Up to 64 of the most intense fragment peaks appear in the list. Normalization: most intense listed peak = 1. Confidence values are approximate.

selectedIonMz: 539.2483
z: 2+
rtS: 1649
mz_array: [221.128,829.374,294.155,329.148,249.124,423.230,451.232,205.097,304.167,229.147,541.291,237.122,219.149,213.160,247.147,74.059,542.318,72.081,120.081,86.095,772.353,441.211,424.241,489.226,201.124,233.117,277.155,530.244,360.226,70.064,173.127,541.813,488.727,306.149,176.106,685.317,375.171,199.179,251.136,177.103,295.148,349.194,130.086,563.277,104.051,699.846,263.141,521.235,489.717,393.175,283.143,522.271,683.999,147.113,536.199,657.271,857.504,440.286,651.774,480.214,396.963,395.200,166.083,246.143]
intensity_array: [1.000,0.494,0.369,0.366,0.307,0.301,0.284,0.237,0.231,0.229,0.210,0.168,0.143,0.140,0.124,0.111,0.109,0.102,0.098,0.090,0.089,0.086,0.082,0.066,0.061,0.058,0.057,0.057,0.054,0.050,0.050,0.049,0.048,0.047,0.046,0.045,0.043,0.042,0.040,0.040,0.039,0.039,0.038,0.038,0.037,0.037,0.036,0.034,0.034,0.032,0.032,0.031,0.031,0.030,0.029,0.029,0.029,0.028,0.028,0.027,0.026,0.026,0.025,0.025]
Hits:
#1 TFGSFDEFK (confidence 0.99)
Modified residues: none
Formula: C51H68N10O16
Precursor error: +0.5 ppm
Intensity explained: 44%
Cleavages seen: 6 of 8
Protein: Superoxide dismutase (sodB, G4STI9)
Species: Methylotuvimicrobium alcaliphilum
Order taken from the database: F5-D6, E7-F8
Ion assignments:
- y1 +K, 147.113
- y3 +EF, 423.230
- y5 +FD, 685.317
- y6 +S, 772.353
- y7 +G, 829.374
- y8++ +F, 488.727
- b2 +TF, 249.124
- b3 +G, 306.149
- b4 +S, 393.175
- y1-NH3, 130.086
- y2-NH3, 277.155
- y8-NH3++, 480.214
- b4-H2O, 375.171
- a1, 74.059
- a2, 221.128
- p-H2O++, 530.244
- internal FG-CO, 177.103
- internal FG, 205.097
- immonium F, 120.081

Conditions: The sample was prepared from Methylotuvimicrobium alcaliphilum 20Z. The digesting enzyme was trypsin. Spectra from 6550 iFunnel Q-TOF LC/MS.